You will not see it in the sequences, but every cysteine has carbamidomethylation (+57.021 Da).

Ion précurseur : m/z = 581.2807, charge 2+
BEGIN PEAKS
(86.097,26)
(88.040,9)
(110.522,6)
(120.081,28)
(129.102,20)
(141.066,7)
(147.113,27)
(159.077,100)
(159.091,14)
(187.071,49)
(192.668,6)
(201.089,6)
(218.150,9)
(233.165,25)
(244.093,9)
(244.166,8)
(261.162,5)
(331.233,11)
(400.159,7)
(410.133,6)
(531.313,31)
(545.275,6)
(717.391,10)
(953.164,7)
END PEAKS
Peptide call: DAGNSWAEIAK, probability 0.99
Modified residues: none
Calculated mass: 1160.5462 Da
Bonds covered: 7 of 10
Protein: MYB DNA-binding domain-containing protein (BJF96_g7401, A0A2J8BX78)
Residues whose order the peaks leave open: D1-A2, N4-S5, A7-E8
Fragment annotation:
* 159.08 = a2
* 187.07 = b2
* 531.31 = y5
* 147.11 = y1
* 86.10 = imm L/I
* 129.10 = y1-H2O
* 159.09 = imm W
* 331.23 = y3
* 717.39 = y6
* 88.04 = a1
* 218.15 = y2
* 244.09 = b3

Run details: The sample material stems from Verticillium dahliae JR2. Experimental condition: strain: JR2; material: mycelium; medium: potato dextrose medium; time: 5 days growth; extract: GFP-Trap pull-down eluate. Proteolysis: trypsin. The measurements were made on Q Exactive HF. These are deconvoluted peaks, so an ion of higher charge, the precursor included, can appear at its 1+ m/z.